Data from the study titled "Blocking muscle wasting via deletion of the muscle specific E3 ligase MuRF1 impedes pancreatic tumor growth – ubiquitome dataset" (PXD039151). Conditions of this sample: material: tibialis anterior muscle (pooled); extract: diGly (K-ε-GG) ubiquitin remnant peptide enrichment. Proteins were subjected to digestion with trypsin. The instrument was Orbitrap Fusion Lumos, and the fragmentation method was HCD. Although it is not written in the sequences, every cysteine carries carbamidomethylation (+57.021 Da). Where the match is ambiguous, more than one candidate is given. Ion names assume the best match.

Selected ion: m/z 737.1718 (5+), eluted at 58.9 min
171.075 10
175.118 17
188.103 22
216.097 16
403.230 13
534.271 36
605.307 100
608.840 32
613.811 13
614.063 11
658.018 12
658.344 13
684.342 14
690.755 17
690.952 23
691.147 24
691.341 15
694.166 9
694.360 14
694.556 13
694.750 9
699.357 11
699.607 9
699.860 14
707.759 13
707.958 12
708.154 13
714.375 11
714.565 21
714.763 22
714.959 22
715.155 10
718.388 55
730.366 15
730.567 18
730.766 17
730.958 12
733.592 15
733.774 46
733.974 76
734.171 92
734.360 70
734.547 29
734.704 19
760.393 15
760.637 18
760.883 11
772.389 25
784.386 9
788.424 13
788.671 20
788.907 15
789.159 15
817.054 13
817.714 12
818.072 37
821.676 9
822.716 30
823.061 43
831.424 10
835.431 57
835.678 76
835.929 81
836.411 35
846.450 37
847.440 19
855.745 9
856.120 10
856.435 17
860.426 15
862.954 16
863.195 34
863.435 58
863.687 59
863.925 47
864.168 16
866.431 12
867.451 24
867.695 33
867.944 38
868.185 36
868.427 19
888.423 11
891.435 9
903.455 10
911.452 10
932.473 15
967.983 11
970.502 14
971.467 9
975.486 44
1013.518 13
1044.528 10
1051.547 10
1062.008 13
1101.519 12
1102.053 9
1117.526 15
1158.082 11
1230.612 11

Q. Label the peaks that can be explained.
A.
175.118  y1 +R
403.230  y3 +VE
534.271  y4 +M
605.307  y5 +A
718.388  y6 +L
846.450  y7 +Q
975.486  y8 +E
608.840  y10^2 +LK
658.018  y17^3
734.704  y19^3 +DD
1158.082  y20^2 +L
772.389  y20^3
818.072  y21^3 +H
970.502  y25^3
216.097  b2 +NT
888.423  b8
1117.526  b10 +TQ
1230.612  b11 +L
684.342  b12^2 +H
891.435  b16^2
784.386  b21^3
822.716  b22^3 +D
860.426  b23^3 +L
971.467  b9-H2O
188.103  a2
733.774  precursor-NH3^5
733.974  precursor-NH3^5+i
734.171  precursor-NH3^5+2i

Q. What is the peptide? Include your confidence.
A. NTQGMLKDTQLHLDDALRGQDDLKEQLAMVER
ID confidence: 99%
Next best: none close

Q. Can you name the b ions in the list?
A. b2, b8, b10, b11, b12, b16, b21, b22 and b23.

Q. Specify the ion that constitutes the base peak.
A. m/z 605.307 corresponds to y5, i.e. the last 5 residues (AMVER), charge 1+.

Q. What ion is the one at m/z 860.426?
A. At m/z 860.426 the ion is b23^3, which denotes the first 23 residues (NTQGMLKDTQLHLDDALRGQDDL), charge 3+.

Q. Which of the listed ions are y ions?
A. y1, y3, y4, y5, y6, y7, y8, y10, y17, y19, y20, y21 and y25.